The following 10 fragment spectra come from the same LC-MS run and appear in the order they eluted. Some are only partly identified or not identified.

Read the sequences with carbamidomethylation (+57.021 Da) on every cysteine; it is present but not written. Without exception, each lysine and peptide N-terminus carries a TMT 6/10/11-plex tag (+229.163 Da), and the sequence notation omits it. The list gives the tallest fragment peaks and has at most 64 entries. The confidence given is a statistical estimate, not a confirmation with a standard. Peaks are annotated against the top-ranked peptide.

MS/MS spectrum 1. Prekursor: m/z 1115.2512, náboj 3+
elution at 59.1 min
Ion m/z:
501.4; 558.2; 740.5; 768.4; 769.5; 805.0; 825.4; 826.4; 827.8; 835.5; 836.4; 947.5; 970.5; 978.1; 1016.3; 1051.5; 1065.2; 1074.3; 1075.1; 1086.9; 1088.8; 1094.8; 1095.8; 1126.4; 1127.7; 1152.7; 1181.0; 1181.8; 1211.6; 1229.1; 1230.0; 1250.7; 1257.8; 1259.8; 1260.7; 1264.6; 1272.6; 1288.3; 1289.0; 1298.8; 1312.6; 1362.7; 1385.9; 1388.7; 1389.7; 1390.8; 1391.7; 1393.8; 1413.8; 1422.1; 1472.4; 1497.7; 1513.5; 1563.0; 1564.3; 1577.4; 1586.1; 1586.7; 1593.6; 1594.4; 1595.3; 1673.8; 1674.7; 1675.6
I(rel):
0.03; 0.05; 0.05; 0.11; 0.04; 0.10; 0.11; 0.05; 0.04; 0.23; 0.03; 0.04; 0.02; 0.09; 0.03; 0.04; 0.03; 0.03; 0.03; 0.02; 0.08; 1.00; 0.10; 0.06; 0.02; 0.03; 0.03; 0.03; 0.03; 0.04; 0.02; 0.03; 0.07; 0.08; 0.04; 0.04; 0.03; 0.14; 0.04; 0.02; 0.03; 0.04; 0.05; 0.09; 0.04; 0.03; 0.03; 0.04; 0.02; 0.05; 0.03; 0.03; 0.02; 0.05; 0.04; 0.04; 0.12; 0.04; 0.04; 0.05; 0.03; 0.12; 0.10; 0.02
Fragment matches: nothing assigned
Top candidate: no confident match
Measured neutral mass: 3342.732 Da

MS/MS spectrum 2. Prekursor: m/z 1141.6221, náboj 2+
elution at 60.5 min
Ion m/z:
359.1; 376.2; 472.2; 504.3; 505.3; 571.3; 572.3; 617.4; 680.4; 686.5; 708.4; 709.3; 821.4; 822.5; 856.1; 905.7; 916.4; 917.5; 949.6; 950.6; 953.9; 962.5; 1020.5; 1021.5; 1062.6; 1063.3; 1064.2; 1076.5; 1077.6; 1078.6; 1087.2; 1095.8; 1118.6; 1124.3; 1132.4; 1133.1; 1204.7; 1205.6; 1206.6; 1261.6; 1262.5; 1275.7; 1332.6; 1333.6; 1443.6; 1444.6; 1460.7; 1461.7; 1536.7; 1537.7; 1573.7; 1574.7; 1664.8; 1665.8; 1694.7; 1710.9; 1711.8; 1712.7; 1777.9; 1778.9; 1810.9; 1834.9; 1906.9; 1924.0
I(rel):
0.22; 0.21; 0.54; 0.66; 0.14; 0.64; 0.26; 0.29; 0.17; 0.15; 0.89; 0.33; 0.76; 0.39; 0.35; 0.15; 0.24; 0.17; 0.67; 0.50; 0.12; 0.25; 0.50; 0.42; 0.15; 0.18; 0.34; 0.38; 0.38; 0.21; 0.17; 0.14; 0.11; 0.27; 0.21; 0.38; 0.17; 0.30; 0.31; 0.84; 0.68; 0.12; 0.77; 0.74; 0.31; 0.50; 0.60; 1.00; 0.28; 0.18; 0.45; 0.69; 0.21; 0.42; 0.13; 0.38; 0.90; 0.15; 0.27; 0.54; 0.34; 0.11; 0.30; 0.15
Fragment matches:
y1+: 376.2
y3+: 504.3
y4+: 617.4
y7+: 916.4
y8+: 1076.5
y9+: 1204.7
y10+: 1261.6
y11+: 1332.6
y12+: 1461.7
y13+: 1574.7
y14+: 1711.8
y15+: 1810.9
y16+: 1924.0
y16++: 962.5
b1+: 359.1
b2+: 472.2
b3+: 571.3
b4+: 708.4
b5+: 821.4
b8+: 1078.6
b9+: 1206.6
b13+: 1665.8
b14+: 1778.9
b16+: 1906.9
y14-NH3+: 1694.7
a4+: 680.4
parent-H2O++: 1132.4
y3+ isotope: 505.3
b3+ isotope: 572.3
b4+ isotope: 709.3
b5+ isotope: 822.5
y7+ isotope: 917.5
y10+ isotope: 1262.5
y11+ isotope: 1333.6
y14+ isotope: 1712.7
Top candidate: EIVHIQ[Deamidated]AGQCGNQIGAK
Certainty: tentative
Close rivals: EIVHIQAGQ[Deamidated]CGNQIGAK [doubtful]; EIVHLQAGQ[Deamidated]CGNQIGAK [doubtful]
Measured neutral mass: 2281.230 Da

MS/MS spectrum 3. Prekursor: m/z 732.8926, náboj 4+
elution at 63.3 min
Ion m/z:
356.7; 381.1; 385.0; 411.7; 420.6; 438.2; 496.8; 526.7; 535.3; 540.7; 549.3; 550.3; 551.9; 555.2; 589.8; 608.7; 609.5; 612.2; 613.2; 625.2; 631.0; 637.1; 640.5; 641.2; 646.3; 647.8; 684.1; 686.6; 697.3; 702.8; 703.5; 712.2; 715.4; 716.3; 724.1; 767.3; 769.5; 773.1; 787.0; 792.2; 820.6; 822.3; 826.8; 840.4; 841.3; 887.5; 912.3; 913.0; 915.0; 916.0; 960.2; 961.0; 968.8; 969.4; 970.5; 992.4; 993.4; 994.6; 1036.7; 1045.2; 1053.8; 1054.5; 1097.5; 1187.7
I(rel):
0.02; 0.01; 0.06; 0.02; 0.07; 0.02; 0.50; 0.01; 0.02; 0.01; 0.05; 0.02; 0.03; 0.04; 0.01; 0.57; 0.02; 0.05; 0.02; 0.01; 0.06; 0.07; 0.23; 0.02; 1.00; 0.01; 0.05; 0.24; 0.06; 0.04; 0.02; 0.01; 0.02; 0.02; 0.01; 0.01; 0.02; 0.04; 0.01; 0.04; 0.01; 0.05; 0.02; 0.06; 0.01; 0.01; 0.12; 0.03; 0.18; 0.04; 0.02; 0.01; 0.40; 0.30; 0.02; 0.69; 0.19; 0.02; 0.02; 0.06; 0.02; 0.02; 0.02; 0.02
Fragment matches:
y5+: 555.2
y6+: 612.2
y8++: 411.7
y10+: 992.4
y10++: 496.8
y17+++: 640.5
b8+: 840.4
b16++: 912.3
b17++: 968.8
b22++: 1187.7
y14-H2O++ or y14-NH3++: 686.6
y6+ isotope: 613.2
b8+ isotope: 841.3
y10+ isotope: 993.4
Top candidate: GPP[Oxidation]GSAGAP[Oxidation]GKDGLNGLP[Oxidation]GPIGP[Oxidation]P[Oxidation]GPR
Certainty: doubtful
Close rivals: GPP[Oxidation]GSAGAP[Oxidation]GKDGLNGLP[Oxidation]GPIGPP[Oxidation]GP[Oxidation]R [doubtful]
Positional isomers that this scan does not fully resolve.
Measured neutral mass: 2927.541 Da

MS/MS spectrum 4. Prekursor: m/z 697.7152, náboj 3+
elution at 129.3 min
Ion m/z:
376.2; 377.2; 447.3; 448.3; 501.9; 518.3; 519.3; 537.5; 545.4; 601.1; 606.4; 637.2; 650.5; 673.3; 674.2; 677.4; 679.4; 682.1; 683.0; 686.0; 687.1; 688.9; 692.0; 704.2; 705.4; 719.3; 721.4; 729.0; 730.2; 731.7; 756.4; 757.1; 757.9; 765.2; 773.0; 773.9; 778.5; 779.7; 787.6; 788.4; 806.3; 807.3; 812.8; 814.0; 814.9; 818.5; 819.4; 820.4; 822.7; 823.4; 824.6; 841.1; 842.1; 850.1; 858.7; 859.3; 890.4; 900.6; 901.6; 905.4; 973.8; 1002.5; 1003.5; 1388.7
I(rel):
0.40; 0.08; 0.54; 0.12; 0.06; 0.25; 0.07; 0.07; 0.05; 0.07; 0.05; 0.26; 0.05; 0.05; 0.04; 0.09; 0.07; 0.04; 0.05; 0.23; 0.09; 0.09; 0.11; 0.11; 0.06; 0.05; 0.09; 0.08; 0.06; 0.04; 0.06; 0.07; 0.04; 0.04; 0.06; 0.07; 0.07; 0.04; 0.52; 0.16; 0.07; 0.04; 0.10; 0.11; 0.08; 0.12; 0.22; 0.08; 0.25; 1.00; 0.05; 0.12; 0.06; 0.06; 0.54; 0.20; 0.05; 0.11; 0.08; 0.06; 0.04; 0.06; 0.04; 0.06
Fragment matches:
y1+: 376.2
y2+: 447.3
y3+: 518.3
y5+: 819.4
y6+: 890.4
y8++: 545.4
b4+: 719.3
b5+: 806.3
b7+: 1002.5
b7++: 501.9
b8++: 537.5
b10++: 637.2
b12++: 787.6
b13++: 822.7
b14++: 858.7
b5-H2O+: 788.4
b13-H2O++: 814.0
parent-H2O+++: 692.0
y1+ isotope: 377.2
y2+ isotope: 448.3
y3+ isotope: 519.3
b5+ isotope: 807.3
y5+ isotope: 820.4
b7+ isotope: 1003.5
Top candidate: N[Deamidated]FINSPVAQADWAAK
Certainty: tentative
Close rivals: NFIN[Deamidated]SPVAQADWAAK [doubtful]
Positional isomers that this scan does not fully resolve.
Protein: Myosin-11 (MYH11, P35749)
Measured neutral mass: 2090.124 Da

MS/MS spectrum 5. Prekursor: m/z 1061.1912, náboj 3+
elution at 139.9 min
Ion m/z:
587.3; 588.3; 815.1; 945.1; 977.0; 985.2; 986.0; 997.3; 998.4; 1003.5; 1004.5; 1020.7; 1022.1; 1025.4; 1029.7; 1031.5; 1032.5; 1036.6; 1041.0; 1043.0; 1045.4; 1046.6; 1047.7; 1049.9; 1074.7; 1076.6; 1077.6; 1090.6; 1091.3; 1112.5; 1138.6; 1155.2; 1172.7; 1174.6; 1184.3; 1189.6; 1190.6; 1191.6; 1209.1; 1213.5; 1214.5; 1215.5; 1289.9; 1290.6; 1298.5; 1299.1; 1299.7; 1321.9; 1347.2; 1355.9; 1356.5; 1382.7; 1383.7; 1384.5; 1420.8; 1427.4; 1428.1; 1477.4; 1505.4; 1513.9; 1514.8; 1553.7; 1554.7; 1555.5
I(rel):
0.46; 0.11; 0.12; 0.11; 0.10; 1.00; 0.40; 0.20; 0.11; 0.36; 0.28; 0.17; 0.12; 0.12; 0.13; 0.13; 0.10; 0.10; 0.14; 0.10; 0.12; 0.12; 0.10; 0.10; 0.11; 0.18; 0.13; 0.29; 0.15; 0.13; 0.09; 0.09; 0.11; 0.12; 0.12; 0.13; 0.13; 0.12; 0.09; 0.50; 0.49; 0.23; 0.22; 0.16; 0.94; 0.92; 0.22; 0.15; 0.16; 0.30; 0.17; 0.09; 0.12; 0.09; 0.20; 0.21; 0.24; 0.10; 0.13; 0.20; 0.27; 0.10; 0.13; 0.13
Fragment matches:
y11+: 1213.5
y14+: 1553.7
y18++: 997.3
y23++: 1298.5
y24++: 1355.9
b3+: 587.3
b7+: 1076.6
b8+: 1189.6
b12++: 815.1
b15++: 985.2
b16++: 1020.7
b3+ isotope: 588.3
b7+ isotope: 1077.6
Top candidate: LEN[Deamidated]NMLMLPSVRPQDAGTYVCTATNR
Certainty: leaning
Measured neutral mass: 3180.552 Da

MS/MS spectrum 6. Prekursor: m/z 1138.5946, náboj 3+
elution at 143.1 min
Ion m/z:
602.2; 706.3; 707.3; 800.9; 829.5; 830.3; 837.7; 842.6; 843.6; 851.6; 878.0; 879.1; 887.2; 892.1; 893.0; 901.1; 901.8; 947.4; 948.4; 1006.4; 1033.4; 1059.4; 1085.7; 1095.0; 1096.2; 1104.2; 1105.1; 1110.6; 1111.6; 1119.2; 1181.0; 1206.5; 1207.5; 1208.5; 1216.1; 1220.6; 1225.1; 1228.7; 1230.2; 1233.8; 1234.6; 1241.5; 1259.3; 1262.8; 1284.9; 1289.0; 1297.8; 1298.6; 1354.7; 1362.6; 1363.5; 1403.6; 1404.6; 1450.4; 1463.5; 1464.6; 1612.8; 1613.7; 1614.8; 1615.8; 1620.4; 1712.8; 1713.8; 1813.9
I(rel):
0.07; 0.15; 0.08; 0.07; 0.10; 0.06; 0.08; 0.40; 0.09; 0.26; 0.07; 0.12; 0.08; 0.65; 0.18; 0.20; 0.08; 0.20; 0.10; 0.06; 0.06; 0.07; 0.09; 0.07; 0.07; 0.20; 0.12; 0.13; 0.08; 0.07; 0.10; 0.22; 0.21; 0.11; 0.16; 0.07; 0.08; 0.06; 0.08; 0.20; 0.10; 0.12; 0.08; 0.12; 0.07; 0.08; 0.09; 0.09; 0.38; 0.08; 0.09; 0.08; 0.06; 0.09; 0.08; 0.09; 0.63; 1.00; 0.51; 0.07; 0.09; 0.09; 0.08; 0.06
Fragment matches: nothing assigned
Top candidate: unassigned
Measured neutral mass: 3412.762 Da

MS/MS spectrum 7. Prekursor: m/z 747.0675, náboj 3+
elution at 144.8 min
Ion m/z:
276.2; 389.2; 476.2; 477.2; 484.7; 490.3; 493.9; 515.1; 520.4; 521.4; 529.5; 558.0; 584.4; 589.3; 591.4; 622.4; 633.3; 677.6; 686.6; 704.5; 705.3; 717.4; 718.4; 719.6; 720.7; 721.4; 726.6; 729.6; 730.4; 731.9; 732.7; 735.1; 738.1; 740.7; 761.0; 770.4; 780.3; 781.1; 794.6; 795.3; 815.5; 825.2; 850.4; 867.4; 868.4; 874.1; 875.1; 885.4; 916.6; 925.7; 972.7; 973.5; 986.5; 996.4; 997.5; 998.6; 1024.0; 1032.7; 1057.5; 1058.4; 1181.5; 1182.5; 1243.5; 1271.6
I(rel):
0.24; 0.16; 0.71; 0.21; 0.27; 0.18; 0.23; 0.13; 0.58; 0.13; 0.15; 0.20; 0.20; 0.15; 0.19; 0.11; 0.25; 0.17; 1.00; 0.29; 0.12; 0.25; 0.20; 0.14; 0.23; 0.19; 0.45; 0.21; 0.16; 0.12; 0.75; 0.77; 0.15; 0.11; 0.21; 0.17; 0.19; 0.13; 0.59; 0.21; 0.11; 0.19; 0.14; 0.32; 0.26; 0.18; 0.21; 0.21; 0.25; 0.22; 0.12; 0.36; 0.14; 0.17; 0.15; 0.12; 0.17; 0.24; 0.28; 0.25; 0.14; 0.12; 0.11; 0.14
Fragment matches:
y2+: 276.2
y3+: 389.2
y4+: 476.2
y10+: 1181.5
y10++: 591.4
y13++: 735.1
b3+: 584.4
b4+: 770.4
b5+: 885.4
b6+: 986.5
b7+: 1057.5
b8++: 558.0
b9+: 1243.5
b9++: 622.4
b10++: 686.6
b14++: 925.7
b16++: 1032.7
b5-H2O+: 867.4
b14-H2O++: 916.6
parent-H2O+++: 740.7
y4+ isotope: 477.2
y10+ isotope: 1182.5
Top candidate: LQIWDTAGQ[Deamidated]ESFRSITR via the M+1 peak
Certainty: fairly confident
Formula: C96[13C]4H157N26[15N]O31
Explained intensity: 39%
Measured neutral mass: 2238.181 Da (M+1 peak)

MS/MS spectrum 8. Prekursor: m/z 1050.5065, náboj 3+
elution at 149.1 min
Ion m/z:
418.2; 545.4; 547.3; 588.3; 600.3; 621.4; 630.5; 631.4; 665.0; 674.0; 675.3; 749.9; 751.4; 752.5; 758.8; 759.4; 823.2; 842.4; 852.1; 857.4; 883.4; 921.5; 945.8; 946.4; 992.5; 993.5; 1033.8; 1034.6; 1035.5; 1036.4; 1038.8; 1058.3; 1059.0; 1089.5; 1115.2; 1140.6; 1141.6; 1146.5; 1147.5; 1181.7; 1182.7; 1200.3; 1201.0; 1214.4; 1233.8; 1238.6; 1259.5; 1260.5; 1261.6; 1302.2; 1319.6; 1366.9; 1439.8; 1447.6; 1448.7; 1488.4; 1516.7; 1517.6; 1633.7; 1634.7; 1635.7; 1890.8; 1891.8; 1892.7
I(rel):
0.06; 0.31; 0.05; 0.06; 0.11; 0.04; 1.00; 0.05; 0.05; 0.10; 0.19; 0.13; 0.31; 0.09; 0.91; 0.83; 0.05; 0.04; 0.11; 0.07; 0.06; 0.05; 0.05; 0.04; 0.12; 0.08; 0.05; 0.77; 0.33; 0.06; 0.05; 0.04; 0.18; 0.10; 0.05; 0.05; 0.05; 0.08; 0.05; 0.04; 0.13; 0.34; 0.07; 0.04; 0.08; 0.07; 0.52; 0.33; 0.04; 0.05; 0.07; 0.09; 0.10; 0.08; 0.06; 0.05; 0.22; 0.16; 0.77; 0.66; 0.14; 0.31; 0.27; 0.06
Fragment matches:
y4+: 418.2
y6+: 588.3
y7+: 675.3
y10+: 992.5
y11+: 1089.5
y11++: 545.4
y12+: 1146.5
y13+: 1259.5
y13++: 630.5
y14++: 674.0
y16+: 1516.7
y16++: 758.8
y17++: 823.2
y18++: 852.1
y22++: 1058.3
y23++: 1115.2
y25++: 1200.3
y27++: 1302.2
b3+: 547.3
b5+: 751.4
b7+: 921.5
b8+: 1034.6
b11+: 1319.6
b12+: 1447.6
b14+: 1633.7
b17+: 1890.8
b17++: 945.8
b23++: 1238.6
b26++: 1366.9
b29++: 1488.4
y16-H2O++: 749.9
b5+ isotope: 752.5
y10+ isotope: 993.5
b8+ isotope: 1035.5
y13+ isotope: 1260.5
b12+ isotope: 1448.7
y16+ isotope: 1517.6
b14+ isotope: 1634.7
b17+ isotope: 1891.8
Top candidate: GFIGFP[Oxidation]GLP[Oxidation]GDQGEP[Oxidation]GSP[Oxidation]GPP[Oxidation]GFSGIDGAR
Certainty: leaning
Measured neutral mass: 3148.498 Da

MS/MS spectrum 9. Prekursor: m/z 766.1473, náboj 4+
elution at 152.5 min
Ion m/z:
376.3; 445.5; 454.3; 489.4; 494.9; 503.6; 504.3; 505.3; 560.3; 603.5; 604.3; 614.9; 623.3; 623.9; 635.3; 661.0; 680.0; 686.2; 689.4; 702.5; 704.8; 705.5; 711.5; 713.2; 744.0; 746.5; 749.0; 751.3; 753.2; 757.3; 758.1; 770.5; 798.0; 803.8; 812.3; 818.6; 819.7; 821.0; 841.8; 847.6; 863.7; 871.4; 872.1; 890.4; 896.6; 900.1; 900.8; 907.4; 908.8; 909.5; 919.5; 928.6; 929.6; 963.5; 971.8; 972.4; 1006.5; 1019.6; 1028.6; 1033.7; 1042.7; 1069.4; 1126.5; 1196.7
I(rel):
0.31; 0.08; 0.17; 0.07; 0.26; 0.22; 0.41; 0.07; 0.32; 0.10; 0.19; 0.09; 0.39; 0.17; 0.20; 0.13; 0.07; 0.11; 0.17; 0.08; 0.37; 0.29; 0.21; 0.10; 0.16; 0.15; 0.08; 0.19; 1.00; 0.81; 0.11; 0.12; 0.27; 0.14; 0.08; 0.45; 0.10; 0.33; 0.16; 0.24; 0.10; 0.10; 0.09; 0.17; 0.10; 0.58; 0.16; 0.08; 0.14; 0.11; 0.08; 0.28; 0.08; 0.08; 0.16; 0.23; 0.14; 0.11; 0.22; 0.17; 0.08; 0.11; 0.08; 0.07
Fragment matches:
y1+: 376.3
y10++: 704.8
y11++: 770.5
y12++: 821.0
y13++: 871.4
y14++: 900.1
y15++: 928.6
y16++: 972.4
y17++: 1028.6
y17+++: 686.2
b7+: 1006.5
b8++: 560.3
b12++: 711.5
b18++: 1042.7
b12-H2O++: 702.5
b14-H2O++: 818.6
b18-H2O++: 1033.7
y5++ or b6++: 454.3
b13-H2O++ or y19+++: 753.2
b6-NH3+ or y5-NH3+: 890.4
Top candidate: DLYANTVLSGGTTMYPGIADRMQ[Deamidated]K
Certainty: tentative
Measured neutral mass: 3060.560 Da

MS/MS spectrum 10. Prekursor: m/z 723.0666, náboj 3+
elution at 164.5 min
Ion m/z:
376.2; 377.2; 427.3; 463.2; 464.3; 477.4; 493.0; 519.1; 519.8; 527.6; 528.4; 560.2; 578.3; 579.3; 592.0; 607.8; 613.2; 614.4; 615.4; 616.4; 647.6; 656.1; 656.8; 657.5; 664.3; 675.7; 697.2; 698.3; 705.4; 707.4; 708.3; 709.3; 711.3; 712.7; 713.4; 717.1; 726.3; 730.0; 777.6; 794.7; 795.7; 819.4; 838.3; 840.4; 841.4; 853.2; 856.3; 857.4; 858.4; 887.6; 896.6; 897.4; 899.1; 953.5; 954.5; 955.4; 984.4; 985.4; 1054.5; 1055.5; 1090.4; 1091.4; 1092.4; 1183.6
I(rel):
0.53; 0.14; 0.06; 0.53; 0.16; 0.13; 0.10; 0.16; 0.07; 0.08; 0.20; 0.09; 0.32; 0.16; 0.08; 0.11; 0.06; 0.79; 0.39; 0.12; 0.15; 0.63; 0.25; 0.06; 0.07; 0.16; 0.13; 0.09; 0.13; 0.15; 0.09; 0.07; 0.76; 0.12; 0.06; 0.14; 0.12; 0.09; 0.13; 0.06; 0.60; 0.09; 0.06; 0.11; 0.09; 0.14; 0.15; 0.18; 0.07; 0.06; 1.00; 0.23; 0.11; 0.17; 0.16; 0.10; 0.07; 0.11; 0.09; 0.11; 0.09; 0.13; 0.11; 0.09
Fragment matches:
y1+: 376.2
y2+: 463.2
y3+: 578.3
y5+: 856.3
y6+: 984.4
y8++: 607.8
y9++: 664.3
y11++: 777.6
b4+: 614.4
b5+: 711.3
b6+: 840.4
b7+: 953.5
b7++: 477.4
b8+: 1054.5
b9+: 1183.6
b10++: 656.1
b12++: 795.7
b13++: 853.2
b14++: 896.6
y3-H2O+: 560.2
y5-H2O+: 838.3
parent-H2O+++: 717.1
y1+ isotope: 377.2
y2+ isotope: 464.3
y3+ isotope: 579.3
b4+ isotope: 615.4
Top candidate: ALTVPELTQ[Deamidated]QMFDSK
Certainty: tentative
Close rivals: ALTVPELTQQ[Deamidated]MFDSK [doubtful]
Positional isomers that this scan does not fully resolve.
Measured neutral mass: 2166.178 Da

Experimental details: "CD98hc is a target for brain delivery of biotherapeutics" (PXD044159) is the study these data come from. Sample from Homo sapiens. The study engineers an Fc-based transport vehicle binding CD98hc (SLC3A2) to carry antibodies across the blood-brain barrier, and characterises its kinetics and biodistribution in knock-in mice and cynomolgus monkeys. These runs are TMT-multiplexed proteomics of isolated brain vessels (capillaries), likely used to profile membrane transporter targets such as CD98hc at the blood-brain barrier. The runs are two TMT sets, each split into 8 high-pH fractions. The proteins were cleaved with trypsin. Run on Orbitrap Fusion, fragmented with CID. The fragment scans are low resolution (about ±0.5 m/z).